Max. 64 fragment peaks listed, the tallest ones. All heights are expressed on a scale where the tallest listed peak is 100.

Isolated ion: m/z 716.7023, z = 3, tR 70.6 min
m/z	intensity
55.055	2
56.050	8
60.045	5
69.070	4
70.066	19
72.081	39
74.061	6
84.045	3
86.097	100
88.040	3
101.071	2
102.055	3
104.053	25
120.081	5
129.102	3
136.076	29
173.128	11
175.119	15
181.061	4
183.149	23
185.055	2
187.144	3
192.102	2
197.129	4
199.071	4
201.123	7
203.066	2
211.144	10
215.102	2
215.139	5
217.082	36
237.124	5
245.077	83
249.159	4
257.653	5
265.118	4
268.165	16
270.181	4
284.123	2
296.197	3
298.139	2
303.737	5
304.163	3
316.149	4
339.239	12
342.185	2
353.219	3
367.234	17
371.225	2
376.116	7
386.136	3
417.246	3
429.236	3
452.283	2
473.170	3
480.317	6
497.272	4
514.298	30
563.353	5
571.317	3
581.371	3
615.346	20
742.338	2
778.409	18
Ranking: {"DEMPIGVLTVDSIYTPIER": 0.99}
Modifications: none | Chemical formula: C95H154N22O32S | Calculated monoisotopic mass: 2147.0820 Da | Precursor mass error: +1.4 ppm | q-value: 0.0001 | Source protein: DNA-directed RNA polymerase subunit alpha (rpoA, A0A3F3H3N8) | Taxon: Fructobacillus tropaeoli | Measured neutral mass: 2147.085 Da | Residues the ladder does not order: D1-E2, I5-V7, L8-I13
Interpreted peaks:
60.05 imm(S)
70.07 imm(P)
72.08 imm(V)
74.06 imm(T)
84.05 imm(E-18)
86.10 imm(L/I)
88.04 a1
102.06 imm(E)
104.05 imm(M)
136.08 imm(Y)
173.13 internal-TV-28
175.12 y1
183.15 internal-PI-28
185.06 internal-DS-18
187.14 internal-LT-28
197.13 internal-LT-18
201.12 internal-TV
203.07 internal-DS
211.14 internal-PI
215.10 internal-VD
215.14 internal-LT
217.08 a2
237.12 internal-YT-28
245.08 b2
257.65 y4^2
265.12 internal-YT
268.17 internal-PIG
270.18 internal-IGV
298.14 internal-TVD-18
304.16 y2
316.15 internal-TVD
342.19 internal-MPI
367.23 internal-PIGV
371.23 internal-GVLT
376.12 b3
417.25 y3
429.24 internal-LTVD
473.17 b4
480.32 internal-PIGVL
497.27 y4-17
514.30 y4
615.35 y5
742.34 b7
778.41 y6

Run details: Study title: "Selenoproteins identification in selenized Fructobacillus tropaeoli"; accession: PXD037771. Sample source (organism): Fructobacillus tropaeoli. The sample: strain: CRL 2034; material: cell-free extract; medium: MRSf; time: 24 h growth; extract: size-exclusion chromatography selenium peak fraction, trypsin digest. Cleavage enzyme: trypsin. Instrument and fragmentation method: Q Exactive HF, HCD.